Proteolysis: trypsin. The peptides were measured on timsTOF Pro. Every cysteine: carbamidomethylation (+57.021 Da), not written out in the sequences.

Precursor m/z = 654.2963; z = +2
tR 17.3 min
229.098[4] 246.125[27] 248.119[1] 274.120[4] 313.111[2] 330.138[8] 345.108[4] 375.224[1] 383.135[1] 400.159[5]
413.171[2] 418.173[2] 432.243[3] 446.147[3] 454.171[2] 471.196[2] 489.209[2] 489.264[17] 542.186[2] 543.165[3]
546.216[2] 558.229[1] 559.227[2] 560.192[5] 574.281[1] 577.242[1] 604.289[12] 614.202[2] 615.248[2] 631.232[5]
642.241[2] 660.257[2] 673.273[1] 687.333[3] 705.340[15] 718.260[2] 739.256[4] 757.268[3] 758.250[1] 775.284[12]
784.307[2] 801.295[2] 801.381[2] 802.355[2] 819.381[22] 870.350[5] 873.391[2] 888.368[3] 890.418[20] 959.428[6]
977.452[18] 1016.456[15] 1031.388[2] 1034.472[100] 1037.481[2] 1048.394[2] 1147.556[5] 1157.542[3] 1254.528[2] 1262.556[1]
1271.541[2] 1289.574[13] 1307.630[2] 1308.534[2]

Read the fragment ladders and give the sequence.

The precursor sits at m/z 654.2963 with charge 2+, so the neutral mass is 1306.578 Da.

From a start of water plus a proton (19.018), the y ions read from the C-terminal end:
y ion 375.224: +356.206 = residues left unassigned
y ion 432.243: +57.019 = G
y ion 489.264: +57.021 = G
y ion 604.289: +115.025 = D
y ion 705.340: +101.051 = T
y ion 819.381: +114.041 = N
y ion 890.418: +71.037 = A
y ion 977.452: +87.034 = S
y ion 1034.472: +57.020 = G
y ion 1147.556: +113.084 = L/I
Subtract the last y ion from the whole peptide (MH+): 160.03 = C(+57.02)

b series, N-terminal residue first, counted from a proton (1.007):
b2 274.120: +273.113 = a gap consistent with C(+57.02) + L/I, or S + W
b4 418.173: +144.053 = a gap consistent with G + S
b5 489.209: +71.036 = A
b ion 1048.394: +559.185 = residues left unassigned
Step from the last b ion to MH+ less water: 241.18 = a gap consistent with K + L/I

From b 1048.394, y 375.224 and the neutral mass: 115.03 = D

The steps fix CLGSANTDGGD{241.18}, where a mass stands for residues that they leave open. Leu and Ile weigh the same, so both are written L.

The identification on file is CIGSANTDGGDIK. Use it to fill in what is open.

- IK: calculated 241.179, observed 241.18
The peptide's calculated mass is 1306.582 Da.

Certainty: 99%
Annotated peaks: 1034.472 y11; 246.125 a2; 819.381 y8; 890.418 y9; 977.452 y10; 489.264 y5; 705.340 y7; 1016.456 y11-H2O; 604.289 y6; 330.138 GSAN internal; 959.428 y10-H2O; 1147.556 y12; 400.159 b4-H2O; 274.120 b2; 687.333 y7-H2O; 432.243 y4; 873.391 y9-NH3; 418.173 b4; 489.209 b5; 1048.394 b11; 471.196 b5-H2O; 802.355 y8-NH3; 375.224 y3; 574.281 y12^2+